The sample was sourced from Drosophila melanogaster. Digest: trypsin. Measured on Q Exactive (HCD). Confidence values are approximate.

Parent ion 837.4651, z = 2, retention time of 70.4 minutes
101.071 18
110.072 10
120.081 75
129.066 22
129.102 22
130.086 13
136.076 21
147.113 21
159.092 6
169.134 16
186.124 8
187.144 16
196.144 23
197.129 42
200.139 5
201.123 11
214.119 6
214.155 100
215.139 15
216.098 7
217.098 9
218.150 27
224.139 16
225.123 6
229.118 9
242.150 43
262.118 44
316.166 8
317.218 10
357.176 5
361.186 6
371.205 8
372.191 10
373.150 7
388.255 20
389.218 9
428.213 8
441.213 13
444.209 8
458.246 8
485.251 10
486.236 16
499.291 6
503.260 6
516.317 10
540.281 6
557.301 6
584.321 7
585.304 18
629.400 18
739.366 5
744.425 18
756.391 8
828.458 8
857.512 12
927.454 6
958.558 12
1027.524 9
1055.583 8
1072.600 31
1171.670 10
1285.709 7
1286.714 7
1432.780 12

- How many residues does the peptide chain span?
  It has 15 residues.

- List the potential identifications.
  QIFNVNTLDLQAVAK - firm

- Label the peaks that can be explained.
  147.11  y1
218.15  y2
317.22  y3
388.26  y4
516.32  y5
629.40  y6
744.43  y7
857.51  y8
958.56  y9
1072.60  y10
1171.67  y11
1285.71  y12
1432.78  y13
242.15  b2
389.22  b3
503.26  b4
129.10  y1-18
130.09  y1-17
200.14  y2-18
201.12  y2-17
499.29  y5-17
1055.58  y10-17
224.14  b2-18
225.12  b2-17
371.21  b3-18
372.19  b3-17
485.25  b4-18
486.24  b4-17
584.32  b5-18
585.30  b5-17
1027.52  b9-18
101.07  a1
214.16  a2
828.46  precursor-18^2+
186.12  NV-28 internal
187.14  TL-28 internal
197.13  TL-18 internal
214.12  NV internal
215.14  TL internal
216.10  NT internal
229.12  LD internal
262.12  FN internal
357.18  DLQ internal
361.19  FNV internal
428.21  DLQA internal
444.21  NTLD internal
120.08  imm. F
1286.71  y12 13C

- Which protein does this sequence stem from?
  Probable ATP-dependent RNA helicase pitchoune (pit, Q9VD51), residues 605 to 619.

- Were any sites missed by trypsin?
  Zero.